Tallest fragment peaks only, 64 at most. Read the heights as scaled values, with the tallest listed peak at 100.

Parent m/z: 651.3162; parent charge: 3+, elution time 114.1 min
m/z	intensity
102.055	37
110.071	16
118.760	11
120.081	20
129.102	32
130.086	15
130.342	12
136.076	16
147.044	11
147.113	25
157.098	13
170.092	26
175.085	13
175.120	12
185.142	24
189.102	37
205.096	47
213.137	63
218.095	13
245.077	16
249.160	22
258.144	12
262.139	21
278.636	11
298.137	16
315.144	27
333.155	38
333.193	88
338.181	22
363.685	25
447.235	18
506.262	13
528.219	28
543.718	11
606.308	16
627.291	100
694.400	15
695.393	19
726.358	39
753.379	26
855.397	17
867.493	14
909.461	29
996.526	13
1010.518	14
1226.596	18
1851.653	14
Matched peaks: {"y1": 147.113, "y2": 262.139, "y5": 606.308, "y6": 753.379, "y8": 909.461, "y9": 1010.518, "y11": 1226.596, "b5": 528.219, "b6": 627.291, "b7": 726.358, "b7++": 363.685, "b8": 855.397, "y1-H2O": 129.102, "y1-NH3": 130.086, "int. TGV": 258.144, "immonium E": 102.055, "immonium H": 110.071, "immonium F": 120.081}
Candidate: HGADFVVESTGVFTDKDK
How sure: 99%
Formula: C86H130N22O30 | Theoretical neutral mass: 1950.9323 Da | Precursor mass error: -2.8 ppm | Backbone bonds with an ion: 10 of 17 | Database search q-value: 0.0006 | Species: Physcomitrium patens | Residues the ladder does not order: H1-F5, G11-V12, T14-K16

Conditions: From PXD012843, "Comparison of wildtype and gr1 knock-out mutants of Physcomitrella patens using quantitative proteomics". The analysed material came from Physcomitrium patens. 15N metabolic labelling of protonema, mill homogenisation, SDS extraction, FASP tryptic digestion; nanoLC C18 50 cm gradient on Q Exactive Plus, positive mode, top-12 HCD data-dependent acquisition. Experimental condition: material: protonema; treatment: low light; mixed genotypes: wild type background (plastid roGFP2 sensor line) and gr1 knockout. The sample was digested using trypsin. The data were collected using HCD fragmentation.